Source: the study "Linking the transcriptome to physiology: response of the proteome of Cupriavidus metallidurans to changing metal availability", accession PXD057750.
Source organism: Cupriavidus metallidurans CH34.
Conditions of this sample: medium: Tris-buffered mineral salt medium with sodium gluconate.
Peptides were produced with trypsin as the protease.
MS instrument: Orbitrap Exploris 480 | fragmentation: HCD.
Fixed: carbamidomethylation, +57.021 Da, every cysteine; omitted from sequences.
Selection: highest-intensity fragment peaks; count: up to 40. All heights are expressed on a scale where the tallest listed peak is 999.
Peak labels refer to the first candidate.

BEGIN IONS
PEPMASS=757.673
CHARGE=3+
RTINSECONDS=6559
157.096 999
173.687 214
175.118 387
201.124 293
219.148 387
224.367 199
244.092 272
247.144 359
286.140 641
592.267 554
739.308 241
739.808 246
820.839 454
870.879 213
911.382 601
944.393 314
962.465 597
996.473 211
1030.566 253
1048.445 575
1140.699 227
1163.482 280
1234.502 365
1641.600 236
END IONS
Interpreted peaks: y1 (175.118), y4 (592.267), y7 (911.382), y8 (1048.445), y9 (1163.482), y10 (1234.502), y12²⁺ (739.308), y13²⁺ (820.839), b2 (157.096), b3 (286.140), int VF-CO (219.148), int DQ (244.092), int VF (247.144), y12²⁺ M+1 (739.808)
First choice: GVEVFVYDQADHGFN(deam)CWAR
Probability: 98%
Modified residues: deamidation on N15; Calculated mass: 2269.9851 Da; Intensity explained: 70%; Protein match: Carboxymethylenebutenolidase (Dienelactone) hydrolase (DLH) (Rmet_3645, Q1LH59); Taxon: Cupriavidus metallidurans; Measured neutral mass: 2269.997 Da; Residues the ladder does not order: G1-V2, V4-V6, D8-Q9, G13-N15, C16-A18